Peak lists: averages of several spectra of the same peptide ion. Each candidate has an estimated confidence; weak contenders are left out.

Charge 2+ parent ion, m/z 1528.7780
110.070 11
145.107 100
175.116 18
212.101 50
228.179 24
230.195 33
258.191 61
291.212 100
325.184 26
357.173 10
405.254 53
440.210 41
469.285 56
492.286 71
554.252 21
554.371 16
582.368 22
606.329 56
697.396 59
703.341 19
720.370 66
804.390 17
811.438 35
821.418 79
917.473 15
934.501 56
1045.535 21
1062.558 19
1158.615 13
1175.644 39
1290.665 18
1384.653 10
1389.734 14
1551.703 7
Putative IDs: {"[iTRAQ4plex]-LPNLDNTNNNEANVVDIQLTNNSNK[iTRAQ4plex]": "very strong"}
Modifications: an iTRAQ 4-plex tag on the N-terminus and an iTRAQ 4-plex tag on K25; Elemental formula: C121[13C]6H210N38[15N]2O47; Calculated mass: 3055.5414 Da; Explained intensity: 95%; Cleavages seen: 16 of 24; Order not fixed by the main ion series: P2-N3, T7-V14
Marked peaks:
110.070 11 ?
145.107 100 whole tag
175.116 18 ?
212.101 50 PN internal
228.179 24 ?
230.195 33 a1
258.191 61 b1
291.212 100 y1
325.184 26 PNL internal
357.173 10 DIQ internal
405.254 53 y2
440.210 41 PNLD internal
469.285 56 b3
492.286 71 y3
554.252 21 PNLDN internal
554.371 16 a4
582.368 22 b4
606.329 56 y4
697.396 59 b5
703.341 19 y5-NH3
720.370 66 y5
804.390 17 y6-NH3
811.438 35 b6
821.418 79 y6
917.473 15 y7-NH3
934.501 56 y7
1045.535 21 y8-NH3
1062.558 19 y8
1158.615 13 y9-NH3
1175.644 39 y9
1290.665 18 y10
1384.653 10 ?
1389.734 14 y11
1551.703 7 b13-NH3

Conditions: Derived from Plasmodium falciparum. Which fragmentation method? HCD.